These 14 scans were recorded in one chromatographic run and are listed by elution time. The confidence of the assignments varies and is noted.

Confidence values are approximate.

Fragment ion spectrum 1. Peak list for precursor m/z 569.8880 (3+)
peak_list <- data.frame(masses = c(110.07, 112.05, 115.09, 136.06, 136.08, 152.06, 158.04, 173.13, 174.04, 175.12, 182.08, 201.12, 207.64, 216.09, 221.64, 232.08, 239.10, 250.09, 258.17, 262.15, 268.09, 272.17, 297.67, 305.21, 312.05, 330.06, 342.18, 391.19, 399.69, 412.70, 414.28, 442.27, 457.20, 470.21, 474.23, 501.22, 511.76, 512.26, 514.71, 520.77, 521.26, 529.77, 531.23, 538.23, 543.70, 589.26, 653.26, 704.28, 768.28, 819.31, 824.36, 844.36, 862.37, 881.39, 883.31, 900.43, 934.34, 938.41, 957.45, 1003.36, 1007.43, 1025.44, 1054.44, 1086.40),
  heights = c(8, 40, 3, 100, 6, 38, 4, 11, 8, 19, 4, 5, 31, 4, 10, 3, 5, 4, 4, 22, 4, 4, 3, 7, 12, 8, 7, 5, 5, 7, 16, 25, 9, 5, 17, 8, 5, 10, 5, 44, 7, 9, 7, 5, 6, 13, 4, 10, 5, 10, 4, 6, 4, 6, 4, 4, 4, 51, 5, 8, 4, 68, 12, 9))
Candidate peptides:
#1 (+304.21)-HTS(+79.97)DDDDM(+15.99)ESR (confidence 0.60)
#2 (+304.21)-HT(+79.97)SDDDDM(+15.99)ESR (confidence 0.35)
Too few site-determining ions to place the modification firmly.
Peaks accounted for (best match): 110.07 = imm. H, 175.12 = y1, 221.64 = b1 2+, 262.15 = y2, 305.21 = cleaved tag, 391.19 = y3, 414.28 = a1, 442.27 = b1, 474.23 = y4-CH4SO, 538.23 = y4, 589.26 = y5-CH4SO, 653.26 = y5, 704.28 = y6-CH4SO, 768.28 = y6, 819.31 = y7-CH4SO, 883.31 = y7, 934.34 = y8-CH4SO

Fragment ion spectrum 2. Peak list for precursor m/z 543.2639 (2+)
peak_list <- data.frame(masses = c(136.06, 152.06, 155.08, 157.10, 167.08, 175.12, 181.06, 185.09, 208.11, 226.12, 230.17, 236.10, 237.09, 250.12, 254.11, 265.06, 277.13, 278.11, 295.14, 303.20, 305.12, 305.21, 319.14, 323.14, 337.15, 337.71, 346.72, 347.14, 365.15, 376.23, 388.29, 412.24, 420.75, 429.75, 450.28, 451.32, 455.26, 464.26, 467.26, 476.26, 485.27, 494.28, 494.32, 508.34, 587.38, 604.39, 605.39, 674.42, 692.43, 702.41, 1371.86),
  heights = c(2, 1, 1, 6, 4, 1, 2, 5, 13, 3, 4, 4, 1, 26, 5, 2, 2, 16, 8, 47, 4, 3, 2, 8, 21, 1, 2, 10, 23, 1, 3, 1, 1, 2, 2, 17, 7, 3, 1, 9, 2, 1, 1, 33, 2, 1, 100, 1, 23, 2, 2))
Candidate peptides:
#1 (+42.01)-SS(+79.97)PSPGK(+304.21) (confidence 0.98)
Peaks accounted for: 155.08 = internal-PG, 157.10 = internal-PS-CO, 167.08 = internal-PS-H2O, 185.09 = internal-PS, 265.06 = internal-S(+79.97)P, 305.21 = cleaved tag, 337.71 = y4-H2O 2+, 346.72 = y4 2+, 429.75 = y6-H3PO4 2+, 451.32 = y1, 508.34 = y2, 587.38 = y3-H2O, 605.39 = y3, 674.42 = y4-H2O, 692.43 = y4

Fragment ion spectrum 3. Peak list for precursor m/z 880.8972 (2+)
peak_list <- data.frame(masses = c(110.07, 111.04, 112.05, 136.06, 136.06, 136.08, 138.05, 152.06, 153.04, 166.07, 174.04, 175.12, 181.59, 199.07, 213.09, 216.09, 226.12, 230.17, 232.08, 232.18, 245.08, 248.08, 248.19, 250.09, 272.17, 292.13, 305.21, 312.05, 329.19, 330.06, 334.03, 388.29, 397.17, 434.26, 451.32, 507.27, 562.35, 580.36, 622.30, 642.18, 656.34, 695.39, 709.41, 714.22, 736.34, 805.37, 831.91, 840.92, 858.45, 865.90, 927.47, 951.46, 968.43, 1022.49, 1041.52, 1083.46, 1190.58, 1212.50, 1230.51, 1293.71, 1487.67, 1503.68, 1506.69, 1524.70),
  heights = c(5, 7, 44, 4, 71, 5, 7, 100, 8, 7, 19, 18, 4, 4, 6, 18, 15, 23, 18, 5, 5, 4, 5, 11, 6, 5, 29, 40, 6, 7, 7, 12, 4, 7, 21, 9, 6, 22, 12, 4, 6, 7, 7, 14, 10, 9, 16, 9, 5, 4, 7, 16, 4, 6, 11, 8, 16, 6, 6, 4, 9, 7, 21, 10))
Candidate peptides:
#1 (+304.21)-SDDNS(+79.97)YDEK(+304.21) (confidence 0.99)
Peaks accounted for: 136.08 = imm. Y, 305.21 = cleaved tag, 451.32 = y1, 507.27 = b2, 562.35 = y2-H2O, 580.36 = y2, 622.30 = b3, 695.39 = y3, 736.34 = b4, 805.37 = b5-H3PO4, 831.91 = p-H3PO4 2+, 858.45 = y4, 927.47 = y5-H3PO4, 968.43 = b6-H3PO4, 1041.52 = y6-H3PO4, 1083.46 = b7-H3PO4, 1212.50 = b8-H3PO4

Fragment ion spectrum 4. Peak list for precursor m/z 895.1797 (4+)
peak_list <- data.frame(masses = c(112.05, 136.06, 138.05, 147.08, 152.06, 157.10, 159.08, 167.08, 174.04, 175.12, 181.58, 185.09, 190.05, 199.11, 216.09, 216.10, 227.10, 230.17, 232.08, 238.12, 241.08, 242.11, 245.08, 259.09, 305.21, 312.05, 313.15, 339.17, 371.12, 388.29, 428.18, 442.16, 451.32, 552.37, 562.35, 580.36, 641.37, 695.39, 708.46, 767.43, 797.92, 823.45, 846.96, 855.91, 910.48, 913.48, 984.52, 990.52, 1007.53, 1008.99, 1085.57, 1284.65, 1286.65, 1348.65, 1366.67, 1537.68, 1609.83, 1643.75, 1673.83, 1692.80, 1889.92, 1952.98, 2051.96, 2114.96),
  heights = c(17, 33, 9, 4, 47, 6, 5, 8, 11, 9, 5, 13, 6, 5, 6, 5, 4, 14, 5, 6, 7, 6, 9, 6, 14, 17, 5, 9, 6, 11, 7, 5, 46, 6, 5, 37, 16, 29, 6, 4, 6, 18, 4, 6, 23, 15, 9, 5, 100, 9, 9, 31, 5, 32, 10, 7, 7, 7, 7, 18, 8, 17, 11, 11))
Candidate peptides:
#1 (+42.01)-M(+15.99)EEGGRDK(+304.21)TPVQS(+79.97)QQPSATTPSGADEK(+304.21) (confidence 0.25)
#2 (+42.01)-M(+15.99)EEGGRDK(+304.21)T(+79.97)PVQSQQPSATTPSGADEK(+304.21) (confidence 0.20)
#3 (+42.01)-M(+15.99)EEGGRDK(+304.21)TPVQSQQPS(+79.97)ATTPSGADEK(+304.21) (confidence 0.20)
#4 (+42.01)-M(+15.99)EEGGRDK(+304.21)TPVQSQQPSATT(+79.97)PSGADEK(+304.21) (confidence 0.15)
Too few site-determining ions to place the modification firmly.
Peaks accounted for (best match): 157.10 = internal-PS-CO, 159.08 = internal-SA, 167.08 = internal-PS-H2O, 185.09 = internal-PS, 190.05 = b1, 199.11 = internal-TP, 216.10 = internal-SGA, 241.08 = internal-EE-H2O, 242.11 = internal-PSG, 245.08 = internal-DE, 259.09 = internal-EE, 305.21 = cleaved tag, 313.15 = internal-QPS, 428.18 = internal-PSGAD, 451.32 = y1, 562.35 = y2-H2O, 580.36 = y2, 695.39 = y3, 823.45 = y5, 910.48 = y6, 1007.53 = y7, 1348.65 = b9-H2O

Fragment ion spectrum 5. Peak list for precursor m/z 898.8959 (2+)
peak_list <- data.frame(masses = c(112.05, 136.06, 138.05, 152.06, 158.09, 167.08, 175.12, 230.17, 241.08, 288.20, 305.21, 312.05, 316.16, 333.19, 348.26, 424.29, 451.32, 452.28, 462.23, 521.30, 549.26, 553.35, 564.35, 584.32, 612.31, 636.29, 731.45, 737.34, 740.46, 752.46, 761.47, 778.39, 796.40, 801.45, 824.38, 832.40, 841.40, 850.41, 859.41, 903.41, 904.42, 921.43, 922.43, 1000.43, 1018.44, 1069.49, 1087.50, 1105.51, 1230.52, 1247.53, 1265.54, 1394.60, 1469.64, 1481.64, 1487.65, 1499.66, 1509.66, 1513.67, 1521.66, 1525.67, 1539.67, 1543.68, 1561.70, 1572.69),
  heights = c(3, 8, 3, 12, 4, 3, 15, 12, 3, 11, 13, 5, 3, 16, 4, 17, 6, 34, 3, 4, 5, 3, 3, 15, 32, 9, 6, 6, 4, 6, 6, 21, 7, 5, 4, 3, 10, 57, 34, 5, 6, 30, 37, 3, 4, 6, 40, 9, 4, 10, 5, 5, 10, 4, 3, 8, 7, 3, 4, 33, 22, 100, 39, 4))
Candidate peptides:
#1 (+304.21)-FC(+57.02)PS(+79.97)PSTSSEGTR (confidence 0.99)
Peaks accounted for: 158.09 = y1-NH3, 175.12 = y1, 305.21 = cleaved tag, 316.16 = y3-NH3, 333.19 = y3, 424.29 = a1, 452.28 = b1, 462.23 = y4, 549.26 = y5, 584.32 = a2, 612.31 = b2, 636.29 = y6, 737.34 = y7, 778.39 = b4-H3PO4, 824.38 = y8, 903.41 = y9-H2O, 921.43 = y9, 1087.50 = y11-H3PO4, 1230.52 = b8-H2O, 1247.53 = y12-H3PO4

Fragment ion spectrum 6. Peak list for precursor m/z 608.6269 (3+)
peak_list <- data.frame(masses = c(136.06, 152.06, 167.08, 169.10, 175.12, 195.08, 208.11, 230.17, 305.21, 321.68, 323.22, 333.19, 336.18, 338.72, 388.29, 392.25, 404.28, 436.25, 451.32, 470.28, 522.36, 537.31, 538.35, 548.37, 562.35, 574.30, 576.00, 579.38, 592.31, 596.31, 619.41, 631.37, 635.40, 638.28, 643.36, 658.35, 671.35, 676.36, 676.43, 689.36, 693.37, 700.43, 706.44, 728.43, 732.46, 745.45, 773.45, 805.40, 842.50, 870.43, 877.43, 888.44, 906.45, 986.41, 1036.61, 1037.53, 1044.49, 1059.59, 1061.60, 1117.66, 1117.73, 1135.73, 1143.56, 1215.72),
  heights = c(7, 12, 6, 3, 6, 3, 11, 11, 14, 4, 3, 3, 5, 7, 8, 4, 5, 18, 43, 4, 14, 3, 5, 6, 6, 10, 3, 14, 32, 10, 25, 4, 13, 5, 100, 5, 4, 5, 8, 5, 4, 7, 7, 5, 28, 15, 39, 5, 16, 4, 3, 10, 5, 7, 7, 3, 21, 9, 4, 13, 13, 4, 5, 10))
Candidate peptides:
#1 (+304.21)-MSS(+79.97)PPPS(+79.97)PQK(+304.21) (confidence 0.90)
#2 (+304.21)-MS(+79.97)SPPPS(+79.97)PQK(+304.21) (confidence 0.10)
Too few site-determining ions to place the modification firmly.
Peaks accounted for (best match): 305.21 = cleaved tag, 338.72 = y3 2+, 436.25 = b1, 451.32 = y1, 470.28 = y6-H3PO4 2+, 562.35 = y2-NH3, 579.38 = y2, 592.31 = b3-H3PO4, 676.43 = y3, 689.36 = b4-H3PO4, 745.45 = y4-H3PO4, 842.50 = y5-H3PO4, 1036.61 = y7-H3PO4, 1037.53 = y6

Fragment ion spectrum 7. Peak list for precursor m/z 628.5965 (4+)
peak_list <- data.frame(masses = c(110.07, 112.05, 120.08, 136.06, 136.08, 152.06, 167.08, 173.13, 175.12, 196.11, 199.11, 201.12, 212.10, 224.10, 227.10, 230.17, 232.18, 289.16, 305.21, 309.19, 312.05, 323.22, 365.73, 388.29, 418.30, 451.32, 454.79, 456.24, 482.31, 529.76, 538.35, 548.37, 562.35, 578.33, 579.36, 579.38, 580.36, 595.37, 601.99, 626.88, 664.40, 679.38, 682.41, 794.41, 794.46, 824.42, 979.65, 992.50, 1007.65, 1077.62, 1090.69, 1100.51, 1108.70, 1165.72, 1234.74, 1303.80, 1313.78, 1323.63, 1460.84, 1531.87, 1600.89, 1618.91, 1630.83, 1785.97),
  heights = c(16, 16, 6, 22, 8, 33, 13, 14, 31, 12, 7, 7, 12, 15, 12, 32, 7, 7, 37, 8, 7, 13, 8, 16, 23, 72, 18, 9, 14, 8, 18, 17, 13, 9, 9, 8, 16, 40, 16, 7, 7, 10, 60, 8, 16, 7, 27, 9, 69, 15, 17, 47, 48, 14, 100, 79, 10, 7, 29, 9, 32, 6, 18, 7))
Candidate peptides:
#1 (+304.21)-GK(+304.21)GGVTGS(+79.97)PEASISGSK(+304.21) (confidence 0.55)
#2 (+304.21)-GK(+304.21)GGVTGSPEAS(+79.97)ISGSK(+304.21) (confidence 0.40)
Too few site-determining ions to place the modification firmly.
Peaks accounted for (best match): 305.21 = cleaved tag, 451.32 = y1, 454.79 = b4 2+, 538.35 = y2, 595.37 = y3, 664.40 = y4-H2O, 682.41 = y4, 979.65 = a5, 1007.65 = b5, 1090.69 = b6-H2O, 1108.70 = b6, 1165.72 = b7, 1234.74 = b8-H3PO4, 1460.84 = b10-H3PO4, 1531.87 = b11-H3PO4, 1618.91 = b12-H3PO4

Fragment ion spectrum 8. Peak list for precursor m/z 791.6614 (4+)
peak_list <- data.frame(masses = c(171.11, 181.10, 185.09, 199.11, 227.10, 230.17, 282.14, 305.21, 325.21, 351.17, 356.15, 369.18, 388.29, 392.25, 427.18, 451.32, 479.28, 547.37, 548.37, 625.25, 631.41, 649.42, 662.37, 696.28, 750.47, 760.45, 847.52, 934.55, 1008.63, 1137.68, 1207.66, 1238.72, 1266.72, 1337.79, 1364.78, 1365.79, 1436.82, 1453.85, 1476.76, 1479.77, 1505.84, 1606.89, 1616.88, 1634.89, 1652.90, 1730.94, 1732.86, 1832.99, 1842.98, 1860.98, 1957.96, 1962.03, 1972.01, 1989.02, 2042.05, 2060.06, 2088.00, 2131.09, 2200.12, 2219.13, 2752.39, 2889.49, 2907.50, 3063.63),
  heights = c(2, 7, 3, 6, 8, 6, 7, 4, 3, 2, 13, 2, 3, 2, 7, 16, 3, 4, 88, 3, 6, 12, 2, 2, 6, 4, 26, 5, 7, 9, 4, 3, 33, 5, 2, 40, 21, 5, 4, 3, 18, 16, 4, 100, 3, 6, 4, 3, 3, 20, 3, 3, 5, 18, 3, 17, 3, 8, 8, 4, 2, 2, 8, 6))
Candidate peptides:
#1 (+304.21)-SSPK(+304.21)EEVAS(+79.97)EPEEAASPTTPK(+304.21) (confidence 0.98)
Peaks accounted for: 171.11 = internal-VA, 181.10 = internal-PT-H2O, 185.09 = internal-SP, 199.11 = internal-PT, 227.10 = internal-EP, 305.21 = cleaved tag, 325.21 = y3 2+, 356.15 = internal-EPE, 392.25 = b1, 427.18 = internal-PEEA, 451.32 = y1, 479.28 = b2, 548.37 = y2, 631.41 = y3-H2O, 649.42 = y3, 750.47 = y4, 847.52 = y5, 934.55 = y6, 1008.63 = b4, 1137.68 = b5, 1238.72 = a6, 1266.72 = b6, 1337.79 = a7, 1365.79 = b7, 1436.82 = b8, 1505.84 = b9-H3PO4, 1634.89 = b10-H3PO4, 1732.86 = b10, 1860.98 = b12-H3PO4, 2088.00 = b13, 2219.13 = b16-H3PO4

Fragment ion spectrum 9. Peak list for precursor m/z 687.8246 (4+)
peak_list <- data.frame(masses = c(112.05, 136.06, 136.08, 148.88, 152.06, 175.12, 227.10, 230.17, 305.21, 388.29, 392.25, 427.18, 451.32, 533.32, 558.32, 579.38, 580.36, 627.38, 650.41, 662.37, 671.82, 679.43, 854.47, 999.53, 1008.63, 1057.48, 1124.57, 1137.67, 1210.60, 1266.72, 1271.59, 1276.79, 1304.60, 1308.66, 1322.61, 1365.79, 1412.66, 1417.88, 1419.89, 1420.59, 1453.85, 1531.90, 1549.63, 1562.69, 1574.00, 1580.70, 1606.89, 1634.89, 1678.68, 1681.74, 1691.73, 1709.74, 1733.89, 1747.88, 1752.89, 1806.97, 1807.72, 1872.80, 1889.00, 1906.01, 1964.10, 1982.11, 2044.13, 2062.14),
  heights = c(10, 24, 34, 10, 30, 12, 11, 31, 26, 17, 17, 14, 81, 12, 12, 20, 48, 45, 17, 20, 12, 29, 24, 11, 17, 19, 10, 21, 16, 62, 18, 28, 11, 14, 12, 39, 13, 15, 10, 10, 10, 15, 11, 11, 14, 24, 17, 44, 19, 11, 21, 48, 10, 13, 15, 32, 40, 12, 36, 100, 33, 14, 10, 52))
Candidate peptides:
#1 (+304.21)-RTADSSS(+79.97)SEDEEEYVVEK(+304.21) (confidence 0.25)
#2 (+304.21)-RTADSS(+79.97)SSEDEEEYVVEK(+304.21) (confidence 0.20)
#3 (+304.21)-RTADSSSS(+79.97)EDEEEYVVEK(+304.21) (confidence 0.20)
#4 (+304.21)-RTADS(+79.97)SSSEDEEEYVVEK(+304.21) (confidence 0.20)
Too few site-determining ions to place the modification firmly.
Peaks accounted for (best match): 136.08 = imm. Y, 305.21 = cleaved tag, 451.32 = y1, 580.36 = y2, 679.43 = y3, 1322.61 = b10-H3PO4, 1420.59 = b10, 1549.63 = b11, 1580.70 = b12-H3PO4, 1678.68 = b12, 1709.74 = b13-H3PO4, 1807.72 = b13, 1872.80 = b14-H3PO4

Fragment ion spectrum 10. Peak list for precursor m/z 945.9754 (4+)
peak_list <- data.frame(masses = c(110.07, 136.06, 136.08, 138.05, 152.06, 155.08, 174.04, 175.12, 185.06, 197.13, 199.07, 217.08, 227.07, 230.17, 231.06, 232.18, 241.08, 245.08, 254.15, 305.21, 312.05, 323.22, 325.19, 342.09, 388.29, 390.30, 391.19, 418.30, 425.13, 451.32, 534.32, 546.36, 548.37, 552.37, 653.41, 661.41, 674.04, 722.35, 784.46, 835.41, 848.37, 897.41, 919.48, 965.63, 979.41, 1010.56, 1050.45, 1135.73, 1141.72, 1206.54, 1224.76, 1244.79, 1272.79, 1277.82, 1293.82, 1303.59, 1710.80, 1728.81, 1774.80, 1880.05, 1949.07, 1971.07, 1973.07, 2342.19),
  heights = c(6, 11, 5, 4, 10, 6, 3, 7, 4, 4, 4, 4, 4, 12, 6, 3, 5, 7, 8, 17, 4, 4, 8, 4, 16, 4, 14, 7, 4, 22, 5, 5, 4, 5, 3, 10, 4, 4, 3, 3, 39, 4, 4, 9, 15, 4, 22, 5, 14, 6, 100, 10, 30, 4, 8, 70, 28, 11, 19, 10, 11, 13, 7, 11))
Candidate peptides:
#1 (+304.21)-LQYK(+304.21)T(+79.97)PPPSYNSALTQPGVAMPTSGDSER (confidence 0.85)
Peaks accounted for: 136.08 = imm. Y, 155.08 = internal-PG, 175.12 = y1, 199.07 = internal-SE-H2O, 217.08 = internal-SE, 254.15 = internal-PGV, 305.21 = cleaved tag, 325.19 = internal-PGVA, 390.30 = a1, 391.19 = y3, 418.30 = b1, 546.36 = b2, 661.41 = b6-H3PO4 2+, 848.37 = y8, 979.41 = y9, 1050.45 = y10, 1141.72 = b4, 1206.54 = y12, 1224.76 = b5-H3PO4, 1303.59 = y13, 1880.05 = b11-H3PO4

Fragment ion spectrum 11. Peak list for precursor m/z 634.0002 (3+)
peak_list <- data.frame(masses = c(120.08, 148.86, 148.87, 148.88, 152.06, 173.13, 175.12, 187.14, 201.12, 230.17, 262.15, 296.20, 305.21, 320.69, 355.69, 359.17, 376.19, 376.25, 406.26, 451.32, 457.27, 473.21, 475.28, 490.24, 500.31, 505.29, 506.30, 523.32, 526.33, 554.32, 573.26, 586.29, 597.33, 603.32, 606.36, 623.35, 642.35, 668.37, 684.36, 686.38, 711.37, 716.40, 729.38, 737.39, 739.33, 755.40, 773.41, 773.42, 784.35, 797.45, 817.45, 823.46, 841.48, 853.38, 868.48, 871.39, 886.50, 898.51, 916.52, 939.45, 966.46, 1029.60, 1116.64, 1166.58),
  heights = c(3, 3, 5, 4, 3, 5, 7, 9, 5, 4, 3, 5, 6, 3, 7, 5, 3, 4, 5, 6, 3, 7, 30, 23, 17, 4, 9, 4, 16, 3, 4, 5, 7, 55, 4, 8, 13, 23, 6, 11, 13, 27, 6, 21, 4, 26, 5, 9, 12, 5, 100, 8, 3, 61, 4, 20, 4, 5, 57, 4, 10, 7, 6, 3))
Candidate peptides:
#1 (+304.21)-TS(+79.97)PNSLVTILNNSR (confidence 0.99)
Peaks accounted for: 173.13 = internal-SL-CO, 175.12 = y1, 201.12 = internal-SL, 262.15 = y2, 305.21 = cleaved tag, 359.17 = y3-NH3, 376.19 = y3, 406.26 = b1, 473.21 = y4-NH3, 475.28 = b2-H3PO4, 490.24 = y4, 506.30 = y9-H2O 2+, 573.26 = b2, 586.29 = y5-NH3, 603.32 = y5, 686.38 = b4-H3PO4, 716.40 = y6, 773.41 = b5-H3PO4, 784.35 = b4, 817.45 = y7, 853.38 = b5-H2O, 871.39 = b5, 886.50 = b6-H3PO4, 898.51 = y8-H2O, 916.52 = y8, 966.46 = b6-H2O, 1029.60 = y9, 1116.64 = y10, 1166.58 = b8-H2O

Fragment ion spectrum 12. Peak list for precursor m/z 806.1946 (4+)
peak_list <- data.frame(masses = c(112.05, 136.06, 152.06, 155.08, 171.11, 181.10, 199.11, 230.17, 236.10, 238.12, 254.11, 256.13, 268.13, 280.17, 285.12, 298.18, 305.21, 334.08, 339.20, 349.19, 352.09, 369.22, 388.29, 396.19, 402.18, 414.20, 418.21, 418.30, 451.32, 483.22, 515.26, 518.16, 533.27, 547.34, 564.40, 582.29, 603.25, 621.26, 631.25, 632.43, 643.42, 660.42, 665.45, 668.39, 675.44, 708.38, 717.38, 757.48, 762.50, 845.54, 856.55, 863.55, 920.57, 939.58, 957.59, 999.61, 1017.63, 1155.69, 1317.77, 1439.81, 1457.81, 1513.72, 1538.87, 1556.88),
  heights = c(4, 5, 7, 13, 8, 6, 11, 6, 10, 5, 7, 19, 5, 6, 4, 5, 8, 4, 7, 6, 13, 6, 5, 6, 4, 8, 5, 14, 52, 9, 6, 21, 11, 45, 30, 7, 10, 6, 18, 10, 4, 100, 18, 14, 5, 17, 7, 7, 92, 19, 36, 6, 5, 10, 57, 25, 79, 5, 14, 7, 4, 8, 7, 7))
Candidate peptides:
#1 (+304.21)-IEIPVTPTSQSVPSS(+79.97)PSIPGTPTLK(+304.21) (confidence 0.60)
#2 (+304.21)-IEIPVTPTSQSVPSSPS(+79.97)IPGTPTLK(+304.21) (confidence 0.20)
#3 (+304.21)-IEIPVTPTSQSVPS(+79.97)SPSIPGTPTLK(+304.21) (confidence 0.15)
Too few site-determining ions to place the modification firmly.
Peaks accounted for (best match): 155.08 = internal-PG, 171.11 = internal-TP-CO, 181.10 = internal-TP-H2O, 199.11 = internal-TP, 238.12 = internal-PGT-H2O, 256.13 = internal-PGT, 280.17 = internal-PVT-H2O, 298.18 = internal-PVT, 305.21 = cleaved tag, 334.08 = internal-PSS(+79.97)-H2O, 352.09 = internal-PSS(+79.97), 414.20 = internal-PTSQ, 418.30 = b1, 451.32 = y1, 547.34 = b2, 564.40 = y2, 632.43 = a3, 660.42 = b3, 665.45 = y3, 757.48 = b4, 762.50 = y4, 845.54 = y5-H2O, 856.55 = b5, 863.55 = y5, 920.57 = y6, 939.58 = b6-H2O, 957.59 = b6, 999.61 = y7-H2O, 1017.63 = y7, 1155.69 = b8, 1439.81 = b11-H2O, 1457.81 = b11, 1538.87 = b12-H2O, 1556.88 = b12

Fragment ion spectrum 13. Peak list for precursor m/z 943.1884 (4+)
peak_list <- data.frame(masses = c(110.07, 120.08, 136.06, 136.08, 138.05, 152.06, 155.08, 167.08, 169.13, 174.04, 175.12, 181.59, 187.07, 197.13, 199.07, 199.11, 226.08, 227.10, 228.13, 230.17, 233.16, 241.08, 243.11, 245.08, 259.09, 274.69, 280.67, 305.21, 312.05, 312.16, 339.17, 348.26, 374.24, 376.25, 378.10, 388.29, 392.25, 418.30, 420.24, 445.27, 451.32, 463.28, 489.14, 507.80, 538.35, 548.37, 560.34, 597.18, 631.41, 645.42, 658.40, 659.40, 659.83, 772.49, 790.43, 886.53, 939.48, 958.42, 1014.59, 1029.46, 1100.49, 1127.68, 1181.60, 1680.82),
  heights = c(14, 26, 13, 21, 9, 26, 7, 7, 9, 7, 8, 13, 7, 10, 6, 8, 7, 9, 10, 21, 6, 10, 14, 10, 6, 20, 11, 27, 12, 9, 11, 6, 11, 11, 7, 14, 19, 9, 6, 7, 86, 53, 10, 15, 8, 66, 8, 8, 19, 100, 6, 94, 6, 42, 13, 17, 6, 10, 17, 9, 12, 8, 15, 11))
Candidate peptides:
#1 (+304.21)-SAPVLNQIFEEGES(+79.97)DDEFDM(+15.99)DENLPPK(+304.21) (confidence 0.90)
Peaks accounted for: 120.08 = imm. F, 169.13 = internal-PV-CO, 187.07 = internal-EG, 197.13 = internal-PV, 228.13 = internal-LN, 241.08 = internal-EE-H2O, 243.11 = internal-NQ, 245.08 = internal-DE, 259.09 = internal-EE, 274.69 = y2 2+, 305.21 = cleaved tag, 378.10 = internal-DM(+15.99)D, 392.25 = b1, 445.27 = b2-H2O, 451.32 = y1, 463.28 = b2, 548.37 = y2, 560.34 = b3, 631.41 = a4, 645.42 = y3, 659.40 = b4, 772.49 = b5, 886.53 = b6, 1014.59 = b7, 1127.68 = b8

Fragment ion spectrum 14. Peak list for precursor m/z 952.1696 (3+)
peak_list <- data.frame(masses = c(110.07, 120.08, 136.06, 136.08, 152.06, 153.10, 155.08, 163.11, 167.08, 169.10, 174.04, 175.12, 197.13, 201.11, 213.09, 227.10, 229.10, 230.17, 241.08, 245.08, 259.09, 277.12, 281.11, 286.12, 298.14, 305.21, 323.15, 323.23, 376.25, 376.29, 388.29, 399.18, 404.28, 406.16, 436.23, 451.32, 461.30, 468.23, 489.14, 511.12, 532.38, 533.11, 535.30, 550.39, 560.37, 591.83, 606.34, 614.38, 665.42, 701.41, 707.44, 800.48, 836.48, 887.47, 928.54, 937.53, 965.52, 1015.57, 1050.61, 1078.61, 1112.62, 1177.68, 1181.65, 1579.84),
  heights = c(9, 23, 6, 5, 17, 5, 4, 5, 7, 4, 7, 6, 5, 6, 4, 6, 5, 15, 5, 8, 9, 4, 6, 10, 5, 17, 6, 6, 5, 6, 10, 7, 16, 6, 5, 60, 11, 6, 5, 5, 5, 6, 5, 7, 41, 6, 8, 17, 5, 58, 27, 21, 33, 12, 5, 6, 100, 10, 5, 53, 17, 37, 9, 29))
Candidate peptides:
#1 (+304.21)-VGVFEEIVPMGIS(+79.97)PSQVSYK(+304.21) (confidence 0.99)
Peaks accounted for: 120.08 = imm. F, 136.08 = imm. Y, 197.13 = internal-VP, 201.11 = internal-PM-CO, 229.10 = internal-PM, 241.08 = internal-EE-H2O, 259.09 = internal-EE, 277.12 = internal-FE, 286.12 = internal-PMG, 305.21 = cleaved tag, 376.29 = a1, 404.28 = b1, 406.16 = internal-FEE, 451.32 = y1, 461.30 = b2, 532.38 = a3, 560.37 = b3, 614.38 = y2, 701.41 = y3, 707.44 = b4, 800.48 = y4, 836.48 = b5, 928.54 = y5, 937.53 = a6, 965.52 = b6, 1015.57 = y6, 1050.61 = a7, 1078.61 = b7, 1112.62 = y7, 1177.68 = b8, 1181.65 = y8-H3PO4, 1579.84 = y12-H3PO4

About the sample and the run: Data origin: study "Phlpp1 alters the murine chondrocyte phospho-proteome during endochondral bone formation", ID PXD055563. The sample derives from Mus musculus. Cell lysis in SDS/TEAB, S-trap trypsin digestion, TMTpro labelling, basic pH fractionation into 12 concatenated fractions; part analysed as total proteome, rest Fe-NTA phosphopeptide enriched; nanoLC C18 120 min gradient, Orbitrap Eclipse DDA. Sample conditions: material: chondrocytes; extract: phosphopeptide enriched (Fe-NTA); fraction: 06. Enzyme: trypsin.